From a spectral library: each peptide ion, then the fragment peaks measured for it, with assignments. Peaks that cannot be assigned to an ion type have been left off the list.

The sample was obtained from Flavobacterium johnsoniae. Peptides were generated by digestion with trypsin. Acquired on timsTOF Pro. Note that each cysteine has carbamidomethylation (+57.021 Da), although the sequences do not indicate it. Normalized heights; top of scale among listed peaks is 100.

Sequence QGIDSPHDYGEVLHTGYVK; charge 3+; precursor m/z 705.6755
```
1. 396.19; 14 b4-H2O
2. 397.17; 14 b4-NH3
3. 409.23; 20 y7^2
4. 416.68; 24 b8-H2O^2
5. 437.18; 14 int(DSPH)
6. 527.23; 20 b10-NH3^2
7. 567.31; 84 y5
8. 591.25; 43 b11-H2O^2
9. 600.26; 22 b11^2
10. 690.84; 21 y12^2
11. 774.86; 18 b14^2
12. 799.40; 17 y14-NH3^2
13. 817.45; 19 y7
14. 833.35; 21 b8-NH3
15. 853.89; 19 b16^2
16. 926.92; 26 b17-NH3^2
17. 965.47; 77 y17^2
18. 984.97; 15 b18^2
19. 993.98; 100 y18^2
20. 1614.80; 93 y14
```
Confidence: near certain